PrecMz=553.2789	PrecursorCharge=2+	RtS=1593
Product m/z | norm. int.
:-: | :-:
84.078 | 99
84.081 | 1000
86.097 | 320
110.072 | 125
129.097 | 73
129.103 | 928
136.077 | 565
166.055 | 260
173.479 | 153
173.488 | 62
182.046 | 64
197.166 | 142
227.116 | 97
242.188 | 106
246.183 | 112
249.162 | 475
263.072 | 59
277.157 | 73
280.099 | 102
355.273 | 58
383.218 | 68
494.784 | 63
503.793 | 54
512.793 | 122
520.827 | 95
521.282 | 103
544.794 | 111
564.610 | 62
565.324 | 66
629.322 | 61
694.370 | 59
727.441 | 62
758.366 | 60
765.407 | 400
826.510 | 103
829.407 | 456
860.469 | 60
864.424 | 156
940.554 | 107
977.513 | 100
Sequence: YIAEM[+15.9949]VRHA
Confidence: confident, 99%
Modified residues: oxidation on M5
Calculated monoisotopic mass: 1104.5386 Da
Matched intensity: 40%
Cleavages seen: 5 of 8
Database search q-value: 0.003
Protein match: V-type proton ATPase subunit F (ATP6V1F, Q16864)
Taxon: Homo sapiens
Order taken from the database: Y1-I2, M5-V6, H8-A9
What each peak is: 227.116 y2, 383.218 y3, 629.322 y5, 758.366 y6, 829.407 y7, 277.157 b2, 565.324 y5-CH4SO, 694.370 y6-CH4SO, 765.407 y7-CH4SO, 249.162 a2, 521.282 precursor-CH4SO 2+, 86.097 immonium L/I, 110.072 immonium H, 136.077 immonium Y

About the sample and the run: Material from Homo sapiens was analysed. Sample details: run type: fraction series; strain: SK-N-MC expressing HLA-A*02:01; material: cells; health: Ewing sarcoma; treatment: interferon gamma; dose: 100 IU/mL; time: 24 h; extract: HLA class I peptides (bb7.2 immunoprecipitation); fraction: 5. No protease was added before measurement. Mass spectrometer Orbitrap Fusion, fragmentation HCD.